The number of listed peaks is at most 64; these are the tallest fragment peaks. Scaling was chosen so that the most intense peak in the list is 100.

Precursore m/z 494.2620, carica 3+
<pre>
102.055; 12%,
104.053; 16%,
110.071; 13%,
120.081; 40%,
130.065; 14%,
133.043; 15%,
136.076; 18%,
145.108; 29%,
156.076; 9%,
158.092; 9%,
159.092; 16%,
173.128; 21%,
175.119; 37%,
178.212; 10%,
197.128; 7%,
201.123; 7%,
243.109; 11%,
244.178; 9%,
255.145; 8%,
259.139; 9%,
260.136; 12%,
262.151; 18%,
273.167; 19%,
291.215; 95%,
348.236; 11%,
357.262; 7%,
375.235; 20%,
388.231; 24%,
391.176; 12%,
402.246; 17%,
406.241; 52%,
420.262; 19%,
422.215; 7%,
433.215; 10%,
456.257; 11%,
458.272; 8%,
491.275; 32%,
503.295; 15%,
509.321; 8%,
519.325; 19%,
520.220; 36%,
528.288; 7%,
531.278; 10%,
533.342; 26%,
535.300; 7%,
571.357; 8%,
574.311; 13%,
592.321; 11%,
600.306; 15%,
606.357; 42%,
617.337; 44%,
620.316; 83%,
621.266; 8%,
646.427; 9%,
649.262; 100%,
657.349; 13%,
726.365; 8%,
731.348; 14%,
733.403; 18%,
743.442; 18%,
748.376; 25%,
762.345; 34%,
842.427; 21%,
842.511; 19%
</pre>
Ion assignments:
102.055 imm. E
104.053 imm. M
145.108 intact tag
260.136 b1
291.215 y1
388.231 y2-18
391.176 b2
406.241 y2
519.325 y3
520.220 b3
606.357 y4
621.266 a4
649.262 b4
762.345 b5
Best candidate: [iTRAQ4plex]-DMEELLSLDK[iTRAQ4plex]
Reliability: 99%
Runners-up: none
Mods: an iTRAQ 4-plex tag on the N-terminus and an iTRAQ 4-plex tag on K10 | Monoisotopic mass: 1479.7734 Da | Backbone bonds with an ion: 9 of 9

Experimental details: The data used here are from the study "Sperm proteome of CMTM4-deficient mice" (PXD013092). The sample derives from Mus musculus. Conditions of this sample: material: sperm; itraq mix: Cmtm4 knockout and wild type. enzyme=trypsin. Instrument for these spectra: Q Exactive.